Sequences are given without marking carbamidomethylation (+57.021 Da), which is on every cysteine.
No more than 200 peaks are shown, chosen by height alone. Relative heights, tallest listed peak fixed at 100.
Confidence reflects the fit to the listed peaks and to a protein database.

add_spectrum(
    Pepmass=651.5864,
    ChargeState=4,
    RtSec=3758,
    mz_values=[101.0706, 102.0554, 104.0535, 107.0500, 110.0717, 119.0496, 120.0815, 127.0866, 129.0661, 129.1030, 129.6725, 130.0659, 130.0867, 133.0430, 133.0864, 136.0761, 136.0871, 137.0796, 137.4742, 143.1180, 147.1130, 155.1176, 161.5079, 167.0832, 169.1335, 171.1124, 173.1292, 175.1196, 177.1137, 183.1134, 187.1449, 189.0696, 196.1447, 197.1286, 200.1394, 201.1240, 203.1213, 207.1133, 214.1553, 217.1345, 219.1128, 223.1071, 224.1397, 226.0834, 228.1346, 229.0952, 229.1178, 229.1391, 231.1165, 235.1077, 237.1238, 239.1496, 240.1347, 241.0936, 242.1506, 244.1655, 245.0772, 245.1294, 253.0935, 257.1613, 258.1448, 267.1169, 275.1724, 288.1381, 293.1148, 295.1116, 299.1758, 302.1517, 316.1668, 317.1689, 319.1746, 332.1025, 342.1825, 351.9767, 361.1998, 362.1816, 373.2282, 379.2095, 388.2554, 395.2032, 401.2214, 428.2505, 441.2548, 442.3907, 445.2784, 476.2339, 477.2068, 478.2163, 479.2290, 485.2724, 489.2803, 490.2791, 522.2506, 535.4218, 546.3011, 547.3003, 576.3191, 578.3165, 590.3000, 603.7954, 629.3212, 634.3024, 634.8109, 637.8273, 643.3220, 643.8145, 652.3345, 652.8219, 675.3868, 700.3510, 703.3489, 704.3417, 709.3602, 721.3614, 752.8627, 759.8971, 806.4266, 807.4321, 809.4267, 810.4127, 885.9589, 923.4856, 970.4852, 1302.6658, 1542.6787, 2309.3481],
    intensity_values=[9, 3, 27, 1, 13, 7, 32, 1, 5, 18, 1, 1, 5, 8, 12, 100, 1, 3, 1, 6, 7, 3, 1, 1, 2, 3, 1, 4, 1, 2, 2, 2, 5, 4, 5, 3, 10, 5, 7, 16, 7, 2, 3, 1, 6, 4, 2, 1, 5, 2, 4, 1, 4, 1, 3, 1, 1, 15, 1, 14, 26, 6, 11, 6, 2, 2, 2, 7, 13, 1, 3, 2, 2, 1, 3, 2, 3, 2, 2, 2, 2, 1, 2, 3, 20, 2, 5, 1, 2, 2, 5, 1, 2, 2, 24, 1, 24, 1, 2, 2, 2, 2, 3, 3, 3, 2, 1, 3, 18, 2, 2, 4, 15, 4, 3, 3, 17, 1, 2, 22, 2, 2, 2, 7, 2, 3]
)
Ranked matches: {"QIHDLNKENNLPFAYMVMGIQK": "99%"}
Modified residues: none
Calculated monoisotopic mass: 2602.3036 Da
Explained intensity: 71%
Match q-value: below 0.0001
Protein: Formimidoylglutamase (hutG, A0AAE6M9M9)
Precursor neutral mass: 2602.316 Da
Stretches of unproven order: Q1-I2, D4-N6, K7-N10, L11-Y15
Explained peaks:
m/z 136.08: immonium Y
m/z 120.08: immonium F
m/z 104.05: immonium M
m/z 258.14: y2-NH3
m/z 576.32: y5
m/z 445.28: y4
m/z 675.39: y6
m/z 129.10: y1-H2O
m/z 806.43: y7
m/z 217.13: int(PF-CO)
m/z 245.13: int(PF)
m/z 257.16: y2-H2O
m/z 110.07: immonium H
m/z 316.17: int(PFA)
m/z 275.17: y2
m/z 203.12: int(MV-CO)
m/z 101.07: a1
m/z 219.11: int(FA)
m/z 147.11: y1
m/z 214.16: a2
m/z 302.15: int(MGI)
m/z 288.14: int(VMG)
m/z 143.12: int(GI-CO)
m/z 267.12: int(YM-CO)
m/z 228.13: int(LN)
m/z 130.09: y1-NH3
m/z 200.14: int(LN-CO)
m/z 207.11: int(AY-CO)
m/z 231.12: int(MV)
m/z 477.21: b4-NH3
m/z 704.34: b6-NH3
m/z 721.36: b6
m/z 229.10: int(NN)
m/z 242.15: b2
m/z 201.12: int(DL-CO)
m/z 102.06: immonium E
m/z 171.11: int(GI)
m/z 224.14: b2-H2O
m/z 137.08: immonium Y iso1
m/z 361.20: b3-H2O
m/z 379.21: b3
m/z 590.30: b5-NH3
m/z 703.35: b6-H2O
m/z 229.12: int(DL)
m/z 603.80: b10++
m/z 189.07: int(MG)
m/z 401.22: int(VMGI)
m/z 395.20: y7-NH3++
m/z 388.26: y3
m/z 485.27: int(LNKE)
m/z 295.11: int(YM)
m/z 362.18: b3-NH3
m/z 700.35: b12-NH3++
m/z 479.23: int(PFAY)
m/z 235.11: int(AY)
m/z 428.25: y4-NH3
m/z 253.09: int(HD)
m/z 317.17: int(PFA) iso1
m/z 229.14: int(LN) iso1
m/z 807.43: y7 iso1
Apparently also in the isolation window: GNCISYEGFITYGGLSGR, 3+, precursor 650.97. Ions: y1 175.12, y3 319.17, b3 332.10, y5 489.28, y6 546.30, y7 709.36, y8 810.41

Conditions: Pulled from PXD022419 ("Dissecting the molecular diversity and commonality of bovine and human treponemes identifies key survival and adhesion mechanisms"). The sample was digested using trypsin. Instrument of acquisition: Q Exactive.